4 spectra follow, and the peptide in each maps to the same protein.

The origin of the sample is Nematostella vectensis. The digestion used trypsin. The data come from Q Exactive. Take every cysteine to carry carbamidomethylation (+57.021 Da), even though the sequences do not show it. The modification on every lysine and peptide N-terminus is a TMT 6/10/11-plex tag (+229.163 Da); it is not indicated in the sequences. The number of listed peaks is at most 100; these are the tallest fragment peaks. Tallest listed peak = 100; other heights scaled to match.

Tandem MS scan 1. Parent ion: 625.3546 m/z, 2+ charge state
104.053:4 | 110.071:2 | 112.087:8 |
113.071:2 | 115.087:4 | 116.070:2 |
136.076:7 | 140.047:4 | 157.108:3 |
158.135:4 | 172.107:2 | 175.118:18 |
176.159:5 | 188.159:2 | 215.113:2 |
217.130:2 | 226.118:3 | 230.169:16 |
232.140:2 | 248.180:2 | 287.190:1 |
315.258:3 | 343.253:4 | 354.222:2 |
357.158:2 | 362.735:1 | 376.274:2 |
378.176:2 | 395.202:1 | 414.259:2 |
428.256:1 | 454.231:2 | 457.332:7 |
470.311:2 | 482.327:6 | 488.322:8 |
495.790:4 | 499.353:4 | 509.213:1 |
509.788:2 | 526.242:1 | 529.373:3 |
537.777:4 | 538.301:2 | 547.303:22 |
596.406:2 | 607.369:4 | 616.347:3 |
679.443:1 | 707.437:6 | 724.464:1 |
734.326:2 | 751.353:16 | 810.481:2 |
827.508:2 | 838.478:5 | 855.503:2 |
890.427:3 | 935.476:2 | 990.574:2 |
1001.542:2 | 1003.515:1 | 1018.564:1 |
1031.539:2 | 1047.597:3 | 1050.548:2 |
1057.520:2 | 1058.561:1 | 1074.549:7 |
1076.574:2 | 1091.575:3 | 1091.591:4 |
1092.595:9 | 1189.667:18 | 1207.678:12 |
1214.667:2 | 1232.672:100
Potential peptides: {"LRPQMYGR": "99%"}
Interpreted peaks:
Imm-M 104.053
Imm-R-NH3 112.087
Imm-Y 136.076
y1-H2O+ 157.108
y1+ 175.118
y2-NH3+ 215.113
whole tag 230.169
y2+ 232.140
a1+ 315.258
b1+ 343.253
b4-NH3++ 354.222
PQM internal 357.158
b4++ 362.735
y3-NH3+ 378.176
y3+ 395.202
b5++ 428.256
y7++ 454.231
b2-NH3+ 482.327
b2+ 499.353
y4-NH3+ 509.213
b6++ 509.788
y4+ 526.242
b7++ 538.301
b3+ 596.406
p-H2O++ 616.347
b4-NH3+ 707.437
b4+ 724.464
y6-NH3+ 734.326
y6+ 751.353
a5+ 827.508
b5-NH3+ 838.478
b5+ 855.503
y7-NH3+ 890.427
a6+ 990.574
b6-NH3+ 1001.542
b6+ 1018.564
b7-NH3+ 1058.561

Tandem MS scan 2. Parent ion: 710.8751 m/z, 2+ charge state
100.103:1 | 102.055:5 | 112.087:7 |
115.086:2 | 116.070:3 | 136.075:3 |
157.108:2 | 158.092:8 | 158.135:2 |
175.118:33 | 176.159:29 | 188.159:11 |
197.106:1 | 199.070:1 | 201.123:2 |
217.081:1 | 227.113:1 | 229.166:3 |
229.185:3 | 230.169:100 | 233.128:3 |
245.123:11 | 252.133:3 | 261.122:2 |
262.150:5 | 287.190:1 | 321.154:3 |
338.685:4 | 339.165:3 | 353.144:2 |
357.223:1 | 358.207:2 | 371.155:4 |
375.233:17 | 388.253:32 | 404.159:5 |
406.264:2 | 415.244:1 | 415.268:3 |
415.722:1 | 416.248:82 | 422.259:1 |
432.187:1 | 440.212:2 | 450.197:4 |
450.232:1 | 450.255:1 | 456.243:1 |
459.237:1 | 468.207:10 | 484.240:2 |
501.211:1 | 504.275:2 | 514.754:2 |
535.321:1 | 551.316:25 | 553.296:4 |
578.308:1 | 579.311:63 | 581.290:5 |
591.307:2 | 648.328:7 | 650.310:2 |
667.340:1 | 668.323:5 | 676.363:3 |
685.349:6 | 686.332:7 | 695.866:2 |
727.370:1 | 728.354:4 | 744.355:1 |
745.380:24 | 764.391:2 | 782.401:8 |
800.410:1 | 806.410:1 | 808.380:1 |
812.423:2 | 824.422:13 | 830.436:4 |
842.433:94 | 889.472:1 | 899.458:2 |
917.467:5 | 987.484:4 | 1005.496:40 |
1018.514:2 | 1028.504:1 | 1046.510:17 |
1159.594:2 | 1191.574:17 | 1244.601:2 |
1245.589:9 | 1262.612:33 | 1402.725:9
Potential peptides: {"WYPPGSEISR": "99%"}
Interpreted peaks:
Imm-E 102.055
Imm-R-NH3 112.087
Imm-Y 136.075
y1-H2O+ 157.108
y1-NH3+ 158.092
y1+ 175.118
SE-H2O internal 199.070
IS internal 201.123
SE internal 217.081
whole tag 230.169
YP-CO internal 233.128
y2-NH3+ 245.123
PPG internal 252.133
YP internal 261.122
y2+ 262.150
PPGS internal 339.165
y3-H2O+ 357.223
y3-NH3+ 358.207
PGSE internal 371.155
y3+ 375.233
a1+ 388.253
b1+ 416.248
PPGSE internal 468.207
PGSEI internal 484.240
y4+ 504.275
a2+ 551.316
b2+ 579.311
PPGSEI internal 581.290
y5+ 591.307
y6+ 648.328
b3+ 676.363
y7-H2O+ 727.370
y7-NH3+ 728.354
y7+ 745.380
b5-H2O+ 812.423
y8-H2O+ 824.422
b5+ 830.436
y8+ 842.433
a6+ 889.472
b6-H2O+ 899.458
b6+ 917.467
y9-H2O+ 987.484
y9+ 1005.496
a7+ 1018.514
b7-H2O+ 1028.504
b7+ 1046.510
b8+ 1159.594

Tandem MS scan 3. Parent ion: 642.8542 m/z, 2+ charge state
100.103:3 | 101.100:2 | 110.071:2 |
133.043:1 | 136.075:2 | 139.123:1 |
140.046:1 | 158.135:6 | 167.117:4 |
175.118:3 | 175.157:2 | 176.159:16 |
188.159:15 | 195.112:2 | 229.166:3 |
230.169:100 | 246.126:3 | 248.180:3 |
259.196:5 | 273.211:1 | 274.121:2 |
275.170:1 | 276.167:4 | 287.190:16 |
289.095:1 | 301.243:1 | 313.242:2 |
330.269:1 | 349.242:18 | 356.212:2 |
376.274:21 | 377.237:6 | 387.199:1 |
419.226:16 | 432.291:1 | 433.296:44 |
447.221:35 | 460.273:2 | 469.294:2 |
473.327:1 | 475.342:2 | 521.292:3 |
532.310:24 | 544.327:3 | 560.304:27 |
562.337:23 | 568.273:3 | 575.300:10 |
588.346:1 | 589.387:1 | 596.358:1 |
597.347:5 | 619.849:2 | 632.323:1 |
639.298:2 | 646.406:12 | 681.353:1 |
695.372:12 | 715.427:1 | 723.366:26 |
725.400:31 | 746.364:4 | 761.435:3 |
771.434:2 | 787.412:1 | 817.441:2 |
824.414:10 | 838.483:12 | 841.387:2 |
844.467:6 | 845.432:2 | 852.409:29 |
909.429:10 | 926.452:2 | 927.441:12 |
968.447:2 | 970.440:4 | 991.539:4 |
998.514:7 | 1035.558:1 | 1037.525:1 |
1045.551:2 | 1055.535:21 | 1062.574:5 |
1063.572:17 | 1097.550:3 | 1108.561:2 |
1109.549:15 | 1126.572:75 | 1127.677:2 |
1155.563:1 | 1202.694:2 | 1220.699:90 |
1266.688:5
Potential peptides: {"GCLYEGK": "99%"}
Interpreted peaks:
Imm-C(cam) 133.043
Imm-Y 136.075
whole tag 230.169
a1+ 259.196
b1+ 287.190
y1+ 376.274
a2+ 419.226
y2+ 433.296
b2+ 447.221
a3+ 532.310
y3-H2O+ 544.327
b3+ 560.304
y3+ 562.337
a4+ 695.372
b4+ 723.366
y4+ 725.400
a5+ 824.414
y5+ 838.483
b5+ 852.409
b6+ 909.429
y6+ 998.514

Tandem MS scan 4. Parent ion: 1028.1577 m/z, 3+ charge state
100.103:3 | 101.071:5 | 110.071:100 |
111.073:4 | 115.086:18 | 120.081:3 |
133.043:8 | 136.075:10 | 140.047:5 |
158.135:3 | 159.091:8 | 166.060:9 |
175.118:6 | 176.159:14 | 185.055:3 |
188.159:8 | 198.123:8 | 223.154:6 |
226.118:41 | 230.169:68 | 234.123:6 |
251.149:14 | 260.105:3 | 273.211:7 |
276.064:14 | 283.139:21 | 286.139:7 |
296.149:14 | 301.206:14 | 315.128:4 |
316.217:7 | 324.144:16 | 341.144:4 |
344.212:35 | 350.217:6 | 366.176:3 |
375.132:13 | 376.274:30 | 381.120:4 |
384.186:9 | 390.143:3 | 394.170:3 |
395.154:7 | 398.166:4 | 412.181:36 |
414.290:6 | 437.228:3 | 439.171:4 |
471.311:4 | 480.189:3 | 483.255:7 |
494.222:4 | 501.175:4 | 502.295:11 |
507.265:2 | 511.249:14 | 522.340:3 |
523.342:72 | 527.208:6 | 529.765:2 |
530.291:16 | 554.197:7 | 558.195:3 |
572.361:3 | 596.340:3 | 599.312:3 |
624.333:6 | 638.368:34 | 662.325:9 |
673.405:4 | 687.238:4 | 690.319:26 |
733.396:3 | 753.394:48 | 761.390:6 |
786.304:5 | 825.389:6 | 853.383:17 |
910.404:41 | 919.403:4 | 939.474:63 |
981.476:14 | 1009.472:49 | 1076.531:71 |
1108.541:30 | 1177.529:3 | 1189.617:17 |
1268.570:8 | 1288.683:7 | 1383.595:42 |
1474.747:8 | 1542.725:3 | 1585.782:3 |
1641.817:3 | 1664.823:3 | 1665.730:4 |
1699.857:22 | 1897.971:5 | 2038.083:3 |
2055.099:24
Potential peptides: {"NWCYGVVCDPQGEVIHWDDFK": "99%"}
Interpreted peaks:
Imm-Q 101.071
Imm-H 110.071
Imm-H isotope 111.073
Imm-F 120.081
Imm-C(cam) 133.043
Imm-Y 136.075
Imm-W 159.091
PQ-CO internal 198.123
IH-CO internal 223.154
PQ internal 226.118
whole tag 230.169
IH internal 251.149
VC internal 260.105
CD internal 276.064
PQG internal 283.139
GEV internal 286.139
HW-CO internal 296.149
QGE internal 315.128
a1+ 316.217
HW internal 324.144
DPQ internal 341.144
b1+ 344.212
VIH internal 350.217
VCD internal 375.132
y1+ 376.274
CYG internal 381.120
DPQG internal 398.166
PQGE internal 412.181
IHW internal 437.228
HWD internal 439.171
CYGV internal 480.189
CDPQ internal 501.175
a2+ 502.295
PQGEV internal 511.249
y2+ 523.342
y6-H2O++ 529.765
b2+ 530.291
HWDD internal 554.197
PQGEVI internal 624.333
y3+ 638.368
a3+ 662.325
b3+ 690.319
y4+ 753.394
a4+ 825.389
b4+ 853.383
b5+ 910.404
y5+ 939.474
a6+ 981.476
b6+ 1009.472
y6+ 1076.531
b7+ 1108.541
y7+ 1189.617
b8+ 1268.570
y8+ 1288.683
b9+ 1383.595
y10+ 1474.747
y11-NH3+ 1585.782
b12+ 1665.730
y12+ 1699.857

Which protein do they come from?
Uncharacterized protein (NEMVEDRAFT_v1g214960, A7SNH9).

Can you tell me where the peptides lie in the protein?
NWCYGVVCDPQGEVIHWDDFK (164-184), GCLYEGK (524-530), WYPPGSEISR (587-596), LRPQMYGR (1118-1125).

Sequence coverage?
The peptides cover 46 of the 1181 residues, i.e. 4%.